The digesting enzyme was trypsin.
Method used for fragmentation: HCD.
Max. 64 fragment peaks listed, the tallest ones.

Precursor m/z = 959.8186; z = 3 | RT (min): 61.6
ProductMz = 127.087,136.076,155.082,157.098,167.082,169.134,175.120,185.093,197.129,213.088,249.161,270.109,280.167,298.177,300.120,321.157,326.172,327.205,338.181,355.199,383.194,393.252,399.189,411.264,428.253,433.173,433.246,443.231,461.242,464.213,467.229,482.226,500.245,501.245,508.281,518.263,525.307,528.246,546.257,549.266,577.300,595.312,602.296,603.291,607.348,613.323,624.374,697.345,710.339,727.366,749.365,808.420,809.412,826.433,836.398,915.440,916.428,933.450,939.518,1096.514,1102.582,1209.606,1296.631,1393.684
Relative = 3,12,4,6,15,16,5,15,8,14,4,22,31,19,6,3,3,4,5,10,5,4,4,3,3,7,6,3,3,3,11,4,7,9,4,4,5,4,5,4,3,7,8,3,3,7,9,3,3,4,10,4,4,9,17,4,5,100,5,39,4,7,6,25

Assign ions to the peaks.
127.087: internal-GP-CO, 136.076: immonium Y, 155.082: internal-GP, 157.098: internal-PS-CO, 167.082: internal-PS-H2O, 169.134: internal-PV-CO, 175.120: y1, 185.093: internal-PS, 197.129: internal-PV, 213.088: internal-DP, 270.109: internal-GPD, 280.167: internal-PVT-H2O, 298.177: internal-PVT, 300.120: b3, 321.157: y2-NH3, 326.172: internal-PDL, 327.205: internal-LNV, 338.181: y2, 383.194: internal-GPDL, 399.189: b4, 411.264: internal-PVTL, 428.253: internal-VTLN, 433.173: internal-YGPD, 433.246: internal-VLYG, 461.242: internal-PSIY, 467.229: y7^2+, 482.226: b5-H2O, 501.245: y3, 525.307: internal-PVTLN, 595.312: b6-H2O, 602.296: y4, 613.323: b6, 624.374: internal-PVTLNV, 697.345: y11^2+, 710.339: b7-NH3, 727.366: b7, 749.365: y5, 808.420: b8-H2O, 809.412: b8-NH3, 826.433: b8, 836.398: y6, 915.440: y7-H2O, 916.428: y7-NH3, 933.450: y7, 939.518: b9, 1096.514: y8, 1102.582: b10, 1209.606: y9, 1296.631: y10, 1393.684: y11

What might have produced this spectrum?
SDPVTLNVLYGPDLPSIYPSFTYYR
Estimated probability: 98%
Also possible: none close

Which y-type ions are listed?
y1, y2, y3, y4, y5, y6, y7, y8, y9, y10 and y11.

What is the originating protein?
Pregnancy-specific beta-1-glycoprotein 4 (PSG4, Q00888), residues 321 to 345; the same sequence is also encoded elsewhere (other genes: 1).

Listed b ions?
b3, b4, b6, b7, b8, b9 and b10.